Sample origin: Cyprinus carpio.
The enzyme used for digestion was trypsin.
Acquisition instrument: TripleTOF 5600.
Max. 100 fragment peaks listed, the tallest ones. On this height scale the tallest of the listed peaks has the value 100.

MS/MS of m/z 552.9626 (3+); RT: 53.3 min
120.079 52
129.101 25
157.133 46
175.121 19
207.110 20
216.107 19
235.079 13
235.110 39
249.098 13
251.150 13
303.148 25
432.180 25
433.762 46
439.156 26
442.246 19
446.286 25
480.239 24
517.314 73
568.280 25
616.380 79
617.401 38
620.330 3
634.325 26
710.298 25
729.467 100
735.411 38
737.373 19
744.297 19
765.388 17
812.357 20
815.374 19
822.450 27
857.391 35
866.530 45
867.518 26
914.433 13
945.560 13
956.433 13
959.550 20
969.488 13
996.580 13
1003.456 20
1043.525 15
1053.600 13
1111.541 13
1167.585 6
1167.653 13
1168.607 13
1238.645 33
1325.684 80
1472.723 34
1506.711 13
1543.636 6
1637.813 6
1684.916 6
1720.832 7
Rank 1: ALFSADGEHIVATGLR
Probability: 99%
Modifications: none | Monoisotopic mass: 1655.8631 Da | Intensity explained: 47% | Neutral mass: 1655.866 Da
Matched peaks: 120.079 (imm F) | 157.133 (a2) | 175.121 (y1) | 235.110 (FS internal) | 251.150 (HI internal) | 433.762 (y8 2+) | 439.156 (DGEH internal) | 517.314 (y5) | 616.380 (y6) | 729.467 (y7) | 866.530 (y8) | 1238.645 (y12) | 1325.684 (y13) | 1472.723 (y14)